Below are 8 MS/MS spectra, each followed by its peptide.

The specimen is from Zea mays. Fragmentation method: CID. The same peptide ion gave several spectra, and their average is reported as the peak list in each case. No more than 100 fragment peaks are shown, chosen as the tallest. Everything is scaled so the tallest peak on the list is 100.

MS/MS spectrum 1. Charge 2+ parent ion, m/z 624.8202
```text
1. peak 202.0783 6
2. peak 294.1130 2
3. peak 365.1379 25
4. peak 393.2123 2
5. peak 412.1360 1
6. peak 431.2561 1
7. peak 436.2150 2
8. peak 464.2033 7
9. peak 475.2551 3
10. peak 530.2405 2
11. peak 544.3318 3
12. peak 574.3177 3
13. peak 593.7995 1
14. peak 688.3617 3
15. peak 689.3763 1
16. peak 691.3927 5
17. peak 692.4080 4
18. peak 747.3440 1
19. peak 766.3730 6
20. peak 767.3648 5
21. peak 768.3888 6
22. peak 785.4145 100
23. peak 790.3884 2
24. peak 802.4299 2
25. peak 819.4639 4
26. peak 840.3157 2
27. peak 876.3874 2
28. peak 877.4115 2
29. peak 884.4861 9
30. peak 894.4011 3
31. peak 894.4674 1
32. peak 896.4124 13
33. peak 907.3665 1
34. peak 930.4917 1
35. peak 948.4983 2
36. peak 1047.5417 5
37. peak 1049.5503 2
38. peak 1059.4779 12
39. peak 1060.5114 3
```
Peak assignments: 475.2551 is y4 | 574.3177 is y5 +V | 688.3617 is y6 +N | 785.4145 is y7 +P | 393.2123 is y7 2+ | 884.4861 is y8 +V | 1047.5417 is y9 +Y | 202.0783 is b2 +SN | 365.1379 is b3 +Y | 464.2033 is b4 +V | 768.3888 is y7-NH3 | 436.2150 is a4 | 689.3763 is y6 M+1
Match: SNYVPNVQTAR
Match confidence: very high
Calculated monoisotopic mass: 1247.6258 Da
Protein match: Tocopherol cyclase, chloroplastic (SXD1, Q94FY8)
Residues whose order the peaks leave open: S1-N2, Q8-R11

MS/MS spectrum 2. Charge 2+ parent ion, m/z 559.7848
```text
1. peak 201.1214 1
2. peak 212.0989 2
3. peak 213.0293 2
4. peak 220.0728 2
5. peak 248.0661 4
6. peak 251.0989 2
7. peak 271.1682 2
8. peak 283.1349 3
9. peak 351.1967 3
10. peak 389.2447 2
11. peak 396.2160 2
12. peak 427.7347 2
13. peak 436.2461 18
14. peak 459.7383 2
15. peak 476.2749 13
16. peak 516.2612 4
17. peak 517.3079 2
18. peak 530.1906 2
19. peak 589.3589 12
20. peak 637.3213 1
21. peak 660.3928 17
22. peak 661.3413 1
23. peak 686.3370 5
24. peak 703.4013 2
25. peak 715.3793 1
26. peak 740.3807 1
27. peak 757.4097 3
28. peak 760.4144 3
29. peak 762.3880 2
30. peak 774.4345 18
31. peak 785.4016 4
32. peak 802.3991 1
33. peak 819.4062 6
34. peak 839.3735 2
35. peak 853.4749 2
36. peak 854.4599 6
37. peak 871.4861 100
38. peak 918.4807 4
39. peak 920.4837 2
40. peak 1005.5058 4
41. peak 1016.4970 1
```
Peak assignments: 389.2447 is y3 +TIR | 476.2749 is y4 +S | 589.3589 is y5 +L | 660.3928 is y6 +A | 774.4345 is y7 +N | 871.4861 is y8 +P | 436.2461 is y8 2+ | 516.2612 is y9 2+ +C[Carbamidomethyl] | 248.0661 is b2 +SC[Carbamidomethyl] | 530.1906 is b5 +PNA | 757.4097 is y7-NH3 | 853.4749 is y8-H2O | 854.4599 is y8-NH3 | 427.7347 is y8-NH3 2+ | 220.0728 is a2 | 201.1214 is internal-LS | 212.0989 is internal-PN | 283.1349 is internal-PNA | 396.2160 is internal-PNAL
Match: SC[Carbamidomethyl]PNALSTIR
Match confidence: very high
Calculated monoisotopic mass: 1117.5550 Da
Protein match: Peroxidase 66 (PER66, A5H454)
Residues whose order the peaks leave open: T8-R10

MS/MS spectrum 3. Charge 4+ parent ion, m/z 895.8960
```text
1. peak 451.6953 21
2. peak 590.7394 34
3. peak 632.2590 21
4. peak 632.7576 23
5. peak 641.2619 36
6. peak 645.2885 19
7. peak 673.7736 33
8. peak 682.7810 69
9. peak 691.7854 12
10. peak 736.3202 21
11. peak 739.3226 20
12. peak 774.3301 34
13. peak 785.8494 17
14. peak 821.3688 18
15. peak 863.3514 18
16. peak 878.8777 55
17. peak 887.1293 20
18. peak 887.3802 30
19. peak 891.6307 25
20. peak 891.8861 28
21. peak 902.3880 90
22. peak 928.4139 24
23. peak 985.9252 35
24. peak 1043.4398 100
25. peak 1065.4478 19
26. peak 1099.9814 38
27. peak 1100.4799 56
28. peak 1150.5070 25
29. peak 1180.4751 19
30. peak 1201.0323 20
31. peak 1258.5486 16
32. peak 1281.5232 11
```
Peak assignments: 736.3202 is y12 2+ | 785.8494 is y13 2+ +V | 821.3688 is y14 2+ +A | 878.8777 is y15 2+ +D | 928.4139 is y16 2+ +V | 985.9252 is y17 2+ +D | 1043.4398 is y18 2+ +D | 1099.9814 is y19 2+ +L | 1150.5070 is y20 2+ +T | 1201.0323 is y21 2+ +T | 1258.5486 is y22 2+ +D | 645.2885 is b5 | 774.3301 is b6 +E | 902.3880 is b7 +Q | 451.6953 is b7 2+ | 1065.4478 is b8 +Y | 1180.4751 is b9 +D | 590.7394 is b9 2+ | 1281.5232 is b10 +T | 641.2619 is b10 2+ | 691.7854 is b11 2+ +T | 863.3514 is b14 2+ +LDD | 632.2590 is b10-H2O 2+ | 632.7576 is b10-NH3 2+ | 682.7810 is b11-H2O 2+ | 739.3226 is b12-H2O 2+ | 891.6307 is p-NH3 4+ | 891.8861 is p-NH3 4+ M+1 | 1100.4799 is y19 2+ M+1
Match: RPEFDEQYDTTLDDVDAVFNDSEEHHVTEK
Match confidence: high
Calculated monoisotopic mass: 3579.5550 Da
Residues whose order the peaks leave open: R1-D5, F19-K30

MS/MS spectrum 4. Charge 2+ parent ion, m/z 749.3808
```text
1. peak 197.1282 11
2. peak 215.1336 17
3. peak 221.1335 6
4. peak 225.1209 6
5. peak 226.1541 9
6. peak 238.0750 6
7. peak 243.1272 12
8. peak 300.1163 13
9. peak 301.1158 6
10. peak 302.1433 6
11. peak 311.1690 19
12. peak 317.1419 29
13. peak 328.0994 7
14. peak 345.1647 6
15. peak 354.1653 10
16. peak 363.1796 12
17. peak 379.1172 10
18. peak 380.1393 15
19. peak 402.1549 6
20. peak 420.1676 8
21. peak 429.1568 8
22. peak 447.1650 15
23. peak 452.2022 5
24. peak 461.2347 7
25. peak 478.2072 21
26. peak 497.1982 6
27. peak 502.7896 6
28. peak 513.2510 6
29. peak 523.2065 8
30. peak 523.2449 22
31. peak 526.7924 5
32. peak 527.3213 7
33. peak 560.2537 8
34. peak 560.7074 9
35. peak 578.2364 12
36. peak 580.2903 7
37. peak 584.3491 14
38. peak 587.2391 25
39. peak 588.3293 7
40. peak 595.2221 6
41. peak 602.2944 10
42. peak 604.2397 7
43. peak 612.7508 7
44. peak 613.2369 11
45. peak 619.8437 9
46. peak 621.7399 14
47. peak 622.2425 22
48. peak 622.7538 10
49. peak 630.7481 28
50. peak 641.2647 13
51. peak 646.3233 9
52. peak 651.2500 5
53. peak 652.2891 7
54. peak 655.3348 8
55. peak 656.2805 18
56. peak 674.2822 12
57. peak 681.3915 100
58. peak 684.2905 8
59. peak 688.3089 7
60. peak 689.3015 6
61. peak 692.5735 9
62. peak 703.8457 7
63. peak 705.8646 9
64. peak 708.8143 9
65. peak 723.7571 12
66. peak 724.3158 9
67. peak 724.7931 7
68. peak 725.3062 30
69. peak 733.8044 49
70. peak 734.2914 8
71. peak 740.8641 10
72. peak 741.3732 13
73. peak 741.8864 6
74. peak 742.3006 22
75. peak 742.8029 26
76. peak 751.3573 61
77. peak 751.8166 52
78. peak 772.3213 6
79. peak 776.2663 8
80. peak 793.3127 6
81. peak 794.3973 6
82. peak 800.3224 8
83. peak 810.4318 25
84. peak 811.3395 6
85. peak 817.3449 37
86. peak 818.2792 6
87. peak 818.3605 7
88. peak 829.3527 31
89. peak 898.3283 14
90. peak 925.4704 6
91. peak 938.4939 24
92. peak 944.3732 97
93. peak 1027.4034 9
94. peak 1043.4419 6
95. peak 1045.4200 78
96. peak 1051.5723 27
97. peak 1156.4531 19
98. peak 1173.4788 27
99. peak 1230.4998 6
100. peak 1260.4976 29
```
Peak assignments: 584.3491 is y5 | 681.3915 is y6 +P | 810.4318 is y7 +E | 938.4939 is y8 +Q | 1051.5723 is y9 +L | 655.3348 is y11 2+ +EE | 705.8646 is y12 2+ +T | 447.1650 is b4 | 560.2537 is b5 +L | 688.3089 is b6 +Q | 817.3449 is b7 +E | 226.1541 is y2-H2O | 461.2347 is y8-NH3 2+ | 646.3233 is y11-H2O 2+ | 300.1163 is b3-H2O | 429.1568 is b4-H2O | 800.3224 is b7-NH3 | 740.8641 is p-NH3 2+ | 452.2022 is internal-QEPP | 301.1158 is b3-H2O M+1 | 689.3015 is b6 M+1 | 741.3732 is p-NH3 2+ M+1 | 741.8864 is p-NH3 2+ M+2 | 818.3605 is b7 M+1
Match: STEELQEPPSRPK
Match confidence: very high
Calculated monoisotopic mass: 1496.7471 Da
Residues whose order the peaks leave open: P9-K13

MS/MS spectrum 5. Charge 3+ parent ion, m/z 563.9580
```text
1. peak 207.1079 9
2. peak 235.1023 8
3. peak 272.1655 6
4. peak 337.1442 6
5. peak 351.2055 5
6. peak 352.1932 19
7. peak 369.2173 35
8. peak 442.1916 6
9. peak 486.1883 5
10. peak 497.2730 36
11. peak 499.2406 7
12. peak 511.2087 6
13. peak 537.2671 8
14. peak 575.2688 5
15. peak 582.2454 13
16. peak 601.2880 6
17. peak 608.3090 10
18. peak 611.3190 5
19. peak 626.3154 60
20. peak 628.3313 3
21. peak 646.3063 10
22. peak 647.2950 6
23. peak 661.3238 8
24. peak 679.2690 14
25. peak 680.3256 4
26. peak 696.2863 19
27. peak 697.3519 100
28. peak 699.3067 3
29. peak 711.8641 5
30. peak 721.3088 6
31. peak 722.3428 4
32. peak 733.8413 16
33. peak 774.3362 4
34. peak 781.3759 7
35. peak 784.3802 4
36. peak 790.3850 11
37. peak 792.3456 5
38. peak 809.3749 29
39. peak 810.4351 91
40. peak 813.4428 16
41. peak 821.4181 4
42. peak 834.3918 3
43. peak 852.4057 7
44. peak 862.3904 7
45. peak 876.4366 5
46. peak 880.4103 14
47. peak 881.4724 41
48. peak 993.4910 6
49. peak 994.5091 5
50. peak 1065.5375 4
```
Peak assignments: 272.1655 is y2 +PR | 369.2173 is y3 +P | 497.2730 is y4 +Q | 626.3154 is y5 +E | 697.3519 is y6 +A | 810.4351 is y7 +L | 881.4724 is y8 +A | 235.1023 is b2 +SF | 511.2087 is b4 +FE | 582.2454 is b5 +A | 696.2863 is b6 +N | 809.3749 is b7 +L | 880.4103 is b8 +A | 993.4910 is b9 +L | 351.2055 is y3-H2O | 352.1932 is y3-NH3 | 608.3090 is y5-H2O | 680.3256 is y6-NH3 | 679.2690 is b6-NH3 | 792.3456 is b7-NH3 | 862.3904 is b8-H2O | 207.1079 is a2 | 781.3759 is a7 | 852.4057 is a8 | 994.5091 is b9 M+1
Match: SFFEANLALAEQPPR
Match confidence: very high
Calculated monoisotopic mass: 1688.8522 Da
Residues whose order the peaks leave open: S1-F2, F3-E4, P14-R15

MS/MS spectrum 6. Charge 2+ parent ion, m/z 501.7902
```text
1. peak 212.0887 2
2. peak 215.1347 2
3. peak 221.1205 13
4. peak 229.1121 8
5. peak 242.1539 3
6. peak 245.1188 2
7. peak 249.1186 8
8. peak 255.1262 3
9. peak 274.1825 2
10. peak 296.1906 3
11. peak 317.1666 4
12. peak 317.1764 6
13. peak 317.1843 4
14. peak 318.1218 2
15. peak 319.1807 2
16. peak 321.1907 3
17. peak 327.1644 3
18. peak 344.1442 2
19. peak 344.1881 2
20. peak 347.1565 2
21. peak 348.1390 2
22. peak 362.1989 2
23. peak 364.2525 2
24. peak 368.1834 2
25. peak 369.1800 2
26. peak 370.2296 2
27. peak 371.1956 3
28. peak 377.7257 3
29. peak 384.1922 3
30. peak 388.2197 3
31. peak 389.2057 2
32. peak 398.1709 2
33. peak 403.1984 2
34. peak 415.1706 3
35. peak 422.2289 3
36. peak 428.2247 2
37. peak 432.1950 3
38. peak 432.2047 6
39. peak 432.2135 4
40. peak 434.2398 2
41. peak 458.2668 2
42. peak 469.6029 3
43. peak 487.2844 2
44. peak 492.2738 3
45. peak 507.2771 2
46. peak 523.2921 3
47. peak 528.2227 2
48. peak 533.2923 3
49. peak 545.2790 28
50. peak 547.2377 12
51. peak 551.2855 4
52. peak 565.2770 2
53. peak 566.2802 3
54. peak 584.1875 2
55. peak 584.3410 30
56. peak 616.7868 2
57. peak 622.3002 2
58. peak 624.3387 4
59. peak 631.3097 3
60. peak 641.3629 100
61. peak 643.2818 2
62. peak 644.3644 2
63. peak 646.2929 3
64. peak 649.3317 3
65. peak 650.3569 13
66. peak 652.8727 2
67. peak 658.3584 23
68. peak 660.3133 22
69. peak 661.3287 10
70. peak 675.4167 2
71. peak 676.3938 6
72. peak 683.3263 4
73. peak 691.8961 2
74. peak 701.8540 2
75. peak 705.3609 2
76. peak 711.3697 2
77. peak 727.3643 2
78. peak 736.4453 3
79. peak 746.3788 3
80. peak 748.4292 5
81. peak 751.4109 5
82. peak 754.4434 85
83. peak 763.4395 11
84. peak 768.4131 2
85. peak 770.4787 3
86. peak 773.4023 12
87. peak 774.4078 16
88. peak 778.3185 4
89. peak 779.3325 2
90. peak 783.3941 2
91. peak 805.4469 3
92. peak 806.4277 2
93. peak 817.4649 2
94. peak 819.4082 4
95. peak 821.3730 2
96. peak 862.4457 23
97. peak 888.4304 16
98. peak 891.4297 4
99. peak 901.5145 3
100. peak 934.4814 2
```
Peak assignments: 274.1825 is y2 +VR | 388.2197 is y3 +N | 487.2844 is y4 +V | 584.3410 is y5 +P | 641.3629 is y6 +G | 754.4434 is y7 +L | 377.7257 is y7 2+ | 901.5145 is y8 +F | 249.1186 is b2 +TF | 362.1989 is b3 +L | 371.1956 is y3-NH3 | 624.3387 is y6-NH3 | 344.1881 is b3-H2O | 711.3697 is b7-H2O | 221.1205 is a2 | 368.1834 is internal-GPVN
Match: TFLGPVNVR
Match confidence: very high
Calculated monoisotopic mass: 1001.5658 Da
Residues whose order the peaks leave open: V8-R9

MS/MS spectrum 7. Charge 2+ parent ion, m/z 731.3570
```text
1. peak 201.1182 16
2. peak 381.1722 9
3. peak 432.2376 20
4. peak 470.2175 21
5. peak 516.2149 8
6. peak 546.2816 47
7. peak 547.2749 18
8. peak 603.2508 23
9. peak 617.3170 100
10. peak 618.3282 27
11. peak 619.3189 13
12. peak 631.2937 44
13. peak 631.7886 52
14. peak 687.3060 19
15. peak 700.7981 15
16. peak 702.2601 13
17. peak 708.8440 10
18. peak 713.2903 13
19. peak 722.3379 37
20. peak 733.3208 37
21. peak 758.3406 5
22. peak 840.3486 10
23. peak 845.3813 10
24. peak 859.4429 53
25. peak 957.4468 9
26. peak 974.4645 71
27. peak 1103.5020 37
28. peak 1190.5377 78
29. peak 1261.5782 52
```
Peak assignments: 432.2376 is y4 | 546.2816 is y5 +N | 617.3170 is y6 +A | 859.4429 is y8 +EL | 974.4645 is y9 +D | 1103.5020 is y10 +E | 1190.5377 is y11 +S | 1261.5782 is y12 +A | 631.2937 is y12 2+ | 201.1182 is b2 +SL | 603.2508 is b6 | 845.3813 is b8 +EL | 957.4468 is y9-NH3 | 470.2175 is b5-H2O | 722.3379 is p-H2O 2+ | 618.3282 is y6 M+1 | 631.7886 is y12 2+ M+1
Match: SLASEDELANVEGK
Match confidence: very high
Calculated monoisotopic mass: 1460.6995 Da
Residues whose order the peaks leave open: S1-L2, E7-L8, V11-K14

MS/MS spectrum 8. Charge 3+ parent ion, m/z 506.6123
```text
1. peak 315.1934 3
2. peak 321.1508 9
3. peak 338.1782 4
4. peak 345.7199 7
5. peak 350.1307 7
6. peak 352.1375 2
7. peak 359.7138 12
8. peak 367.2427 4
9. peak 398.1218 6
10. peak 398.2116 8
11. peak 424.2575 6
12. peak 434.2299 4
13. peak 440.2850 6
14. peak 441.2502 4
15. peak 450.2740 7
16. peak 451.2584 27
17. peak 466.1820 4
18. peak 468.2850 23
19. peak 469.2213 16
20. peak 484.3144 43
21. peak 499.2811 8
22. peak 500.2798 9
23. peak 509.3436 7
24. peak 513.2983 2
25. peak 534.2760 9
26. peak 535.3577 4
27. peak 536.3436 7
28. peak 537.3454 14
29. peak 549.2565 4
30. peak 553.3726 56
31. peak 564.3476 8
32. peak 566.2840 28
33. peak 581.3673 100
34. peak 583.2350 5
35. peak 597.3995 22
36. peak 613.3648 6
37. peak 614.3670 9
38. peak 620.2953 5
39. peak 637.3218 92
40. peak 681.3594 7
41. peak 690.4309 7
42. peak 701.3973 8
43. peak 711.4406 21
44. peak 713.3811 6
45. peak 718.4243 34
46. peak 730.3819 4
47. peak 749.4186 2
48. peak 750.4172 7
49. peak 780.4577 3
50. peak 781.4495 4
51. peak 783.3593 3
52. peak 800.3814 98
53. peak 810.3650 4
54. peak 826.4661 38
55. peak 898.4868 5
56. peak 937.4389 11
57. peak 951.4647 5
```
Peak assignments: 338.1782 is y2 +YR | 451.2584 is y3 +I | 566.2840 is y4 +D | 637.3218 is y5 +A | 800.3814 is y6 +Y | 937.4389 is y7 +H | 469.2213 is y7 2+ | 681.3594 is y11 2+ | 367.2427 is b3 +RPL | 468.2850 is b4 +T | 581.3673 is b5 +L | 718.4243 is b6 +H | 359.7138 is b6 2+ | 441.2502 is b7 2+ +Y | 534.2760 is b9 2+ +AD | 321.1508 is y2-NH3 | 434.2299 is y3-NH3 | 549.2565 is y4-NH3 | 620.2953 is y5-NH3 | 783.3593 is y6-NH3 | 450.2740 is b4-H2O | 564.3476 is b5-NH3 | 701.3973 is b6-NH3 | 440.2850 is a4 | 553.3726 is a5 | 690.4309 is a6 | 350.1307 is internal-YAD
Match: RPLTLHYADIYR
Match confidence: very high
Calculated monoisotopic mass: 1516.8150 Da
Residues whose order the peaks leave open: P2-L3, Y11-R12